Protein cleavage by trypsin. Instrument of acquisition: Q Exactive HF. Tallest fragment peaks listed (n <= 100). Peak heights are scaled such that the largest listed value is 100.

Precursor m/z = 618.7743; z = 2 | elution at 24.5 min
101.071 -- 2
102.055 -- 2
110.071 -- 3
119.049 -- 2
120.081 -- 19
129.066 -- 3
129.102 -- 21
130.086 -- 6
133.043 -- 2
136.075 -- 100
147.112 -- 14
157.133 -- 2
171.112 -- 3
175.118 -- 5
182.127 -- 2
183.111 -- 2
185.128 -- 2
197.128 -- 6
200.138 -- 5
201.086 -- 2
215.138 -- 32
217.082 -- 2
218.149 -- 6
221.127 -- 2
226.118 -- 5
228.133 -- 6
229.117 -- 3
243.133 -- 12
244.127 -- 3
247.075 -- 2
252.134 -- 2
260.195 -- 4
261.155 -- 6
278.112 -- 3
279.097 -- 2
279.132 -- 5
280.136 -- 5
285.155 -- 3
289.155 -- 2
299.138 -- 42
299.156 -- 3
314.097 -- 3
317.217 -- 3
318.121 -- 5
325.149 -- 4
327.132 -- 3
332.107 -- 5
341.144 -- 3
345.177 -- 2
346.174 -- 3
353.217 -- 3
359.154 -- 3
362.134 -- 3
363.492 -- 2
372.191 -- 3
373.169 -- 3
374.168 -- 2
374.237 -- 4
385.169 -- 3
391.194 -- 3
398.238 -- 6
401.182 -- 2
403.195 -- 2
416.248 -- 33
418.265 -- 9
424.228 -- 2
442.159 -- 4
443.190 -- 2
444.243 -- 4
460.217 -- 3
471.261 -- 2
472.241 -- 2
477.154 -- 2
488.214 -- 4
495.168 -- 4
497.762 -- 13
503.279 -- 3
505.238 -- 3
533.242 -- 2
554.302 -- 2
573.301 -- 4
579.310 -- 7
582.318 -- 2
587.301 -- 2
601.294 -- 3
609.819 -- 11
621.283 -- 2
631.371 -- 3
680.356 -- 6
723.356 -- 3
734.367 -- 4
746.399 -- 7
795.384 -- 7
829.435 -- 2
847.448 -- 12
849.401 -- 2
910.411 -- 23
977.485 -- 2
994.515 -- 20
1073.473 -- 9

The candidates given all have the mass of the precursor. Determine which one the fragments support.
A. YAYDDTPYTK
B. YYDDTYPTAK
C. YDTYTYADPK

Candidate B, YYDDTYPTAK. Totals of matched b and y ions: 2 for A, 10 for B and 3 for C.

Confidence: 99%
Ion assignments: 147.112 (y1), 218.149 (y2), 416.248 (y4), 579.310 (y5), 680.356 (y6), 795.384 (y7), 910.411 (y8), 1073.473 (y9), 327.132 (b2), 442.159 (b3), 129.102 (y1-H2O), 130.086 (y1-NH3), 200.138 (y2-H2O), 398.238 (y4-H2O), 299.138 (a2), 217.082 (int(DT)), 279.097 (int(YD)), 314.097 (int(DDT-H2O)), 332.107 (int(DDT)), 495.168 (int(YDDT)), 136.075 (imm. Y)